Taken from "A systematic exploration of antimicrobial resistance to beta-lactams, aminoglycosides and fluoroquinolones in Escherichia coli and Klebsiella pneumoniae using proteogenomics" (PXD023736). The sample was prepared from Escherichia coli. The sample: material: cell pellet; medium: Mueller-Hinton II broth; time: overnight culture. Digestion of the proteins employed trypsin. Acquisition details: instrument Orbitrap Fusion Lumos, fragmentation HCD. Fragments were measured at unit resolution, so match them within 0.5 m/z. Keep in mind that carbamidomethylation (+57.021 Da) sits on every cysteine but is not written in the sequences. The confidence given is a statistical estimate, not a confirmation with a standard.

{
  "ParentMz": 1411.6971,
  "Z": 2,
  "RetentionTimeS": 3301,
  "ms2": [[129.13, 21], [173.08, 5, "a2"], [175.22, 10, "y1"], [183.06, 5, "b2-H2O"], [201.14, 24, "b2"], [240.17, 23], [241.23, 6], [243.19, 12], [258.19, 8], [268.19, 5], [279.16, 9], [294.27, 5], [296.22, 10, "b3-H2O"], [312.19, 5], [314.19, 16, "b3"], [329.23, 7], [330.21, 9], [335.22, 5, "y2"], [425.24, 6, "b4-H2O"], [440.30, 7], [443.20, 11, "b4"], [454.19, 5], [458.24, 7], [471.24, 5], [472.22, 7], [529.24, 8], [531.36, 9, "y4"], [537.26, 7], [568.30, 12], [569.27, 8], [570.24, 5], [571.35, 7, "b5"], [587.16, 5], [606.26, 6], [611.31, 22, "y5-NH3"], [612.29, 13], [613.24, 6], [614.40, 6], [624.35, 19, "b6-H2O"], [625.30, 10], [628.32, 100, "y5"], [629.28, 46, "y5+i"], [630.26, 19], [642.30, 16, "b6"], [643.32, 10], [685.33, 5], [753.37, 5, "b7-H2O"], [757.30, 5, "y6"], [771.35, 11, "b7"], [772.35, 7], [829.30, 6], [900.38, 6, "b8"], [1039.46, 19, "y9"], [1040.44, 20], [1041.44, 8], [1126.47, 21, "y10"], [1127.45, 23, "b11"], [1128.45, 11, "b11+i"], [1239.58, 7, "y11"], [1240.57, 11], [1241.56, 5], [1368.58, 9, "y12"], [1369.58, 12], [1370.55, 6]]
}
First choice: EALEKAEEAGVDLVEISPNAEPPVCR
Estimated confidence: 0.99
Modified residues: only the fixed ones
Matched intensity: 56%
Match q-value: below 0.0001
Source protein: Translation initiation factor IF-3 (infC, P0A709)
Protein positions: 41-66
Observed mass: 2821.380 Da
Order not fixed by the main ion series: E1-A2, A9-V11, D12-V14, P18-A20, P23-V24